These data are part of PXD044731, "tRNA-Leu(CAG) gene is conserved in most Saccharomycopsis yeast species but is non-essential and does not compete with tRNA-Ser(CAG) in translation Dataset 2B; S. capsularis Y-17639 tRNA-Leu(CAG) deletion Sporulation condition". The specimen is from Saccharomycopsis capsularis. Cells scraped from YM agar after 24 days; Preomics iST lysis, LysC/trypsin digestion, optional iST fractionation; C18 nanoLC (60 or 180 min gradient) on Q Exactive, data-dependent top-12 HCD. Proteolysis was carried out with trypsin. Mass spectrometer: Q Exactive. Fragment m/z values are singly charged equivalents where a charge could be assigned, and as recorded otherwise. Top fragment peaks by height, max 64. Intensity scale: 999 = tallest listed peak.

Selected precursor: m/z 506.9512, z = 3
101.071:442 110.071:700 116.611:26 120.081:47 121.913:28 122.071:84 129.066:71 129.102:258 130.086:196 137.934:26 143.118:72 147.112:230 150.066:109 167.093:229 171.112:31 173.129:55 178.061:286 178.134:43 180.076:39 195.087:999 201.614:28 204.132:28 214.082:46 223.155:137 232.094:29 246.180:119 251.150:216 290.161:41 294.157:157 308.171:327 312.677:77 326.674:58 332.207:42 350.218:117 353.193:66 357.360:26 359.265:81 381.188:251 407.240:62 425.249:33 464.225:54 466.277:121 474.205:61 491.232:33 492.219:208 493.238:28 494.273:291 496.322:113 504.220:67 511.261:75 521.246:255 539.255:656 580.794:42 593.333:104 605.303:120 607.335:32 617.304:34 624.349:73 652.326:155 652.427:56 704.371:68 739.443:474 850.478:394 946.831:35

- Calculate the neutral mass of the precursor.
  The calculation (m/z − 1.00728) × 3 returns 1517.832 Da.

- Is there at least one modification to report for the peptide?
  No reportable modification.

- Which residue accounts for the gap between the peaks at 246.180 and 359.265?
  They sit 113.085 apart, and that matches leucine or isoleucine (L/I) (residue mass 113.084).

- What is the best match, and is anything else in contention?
  GHLSSGLQSGVHIVK (confident, 99%)

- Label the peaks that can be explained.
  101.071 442 immonium Q
110.071 700 immonium H
116.611 26 unknown
120.081 47 unknown
121.913 28 unknown
122.071 84 unknown
129.066 71 unknown
129.102 258 y1-H2O
130.086 196 y1-NH3
137.934 26 unknown
143.118 72 int. GL-CO
147.112 230 y1
150.066 109 unknown
167.093 229 a2
171.112 31 int. GL
173.129 55 unknown
178.061 286 unknown
178.134 43 unknown
180.076 39 unknown
195.087 999 b2
201.614 28 unknown
204.132 28 unknown
214.082 46 int. SSG-H2O
223.155 137 int. HL-CO
232.094 29 int. SSG
246.180 119 y2
251.150 216 int. HL
290.161 41 b3-H2O
294.157 157 int. GVH
308.171 327 b3
312.677 77 unknown
326.674 58 b7++
332.207 42 unknown
350.218 117 int. VHI
353.193 66 unknown
357.360 26 unknown
359.265 81 y3
381.188 251 int. SGVH
407.240 62 int. GVHI
425.249 33 y8-H2O++
464.225 54 b5-H2O
466.277 121 unknown
474.205 61 unknown
491.232 33 unknown
492.219 208 unknown
493.238 28 unknown
494.273 291 unknown
496.322 113 y4
504.220 67 unknown
511.261 75 a6
521.246 255 b6-H2O
539.255 656 b6
580.794 42 b12++
593.333 104 unknown
605.303 120 unknown
607.335 32 unknown
617.304 34 unknown
624.349 73 unknown
652.326 155 unknown
652.427 56 unknown
704.371 68 unknown
739.443 474 y7
850.478 394 y8-NH3
946.831 35 unknown

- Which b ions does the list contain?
  b2, b3, b6, b7 and b12.

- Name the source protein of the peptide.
  Succinate--CoA ligase [ADP-forming] subunit beta, mitochondrial (DASC09_016000, A0AAV5QIG4, Saccharomycopsis crataegensis), residues 81 to 95.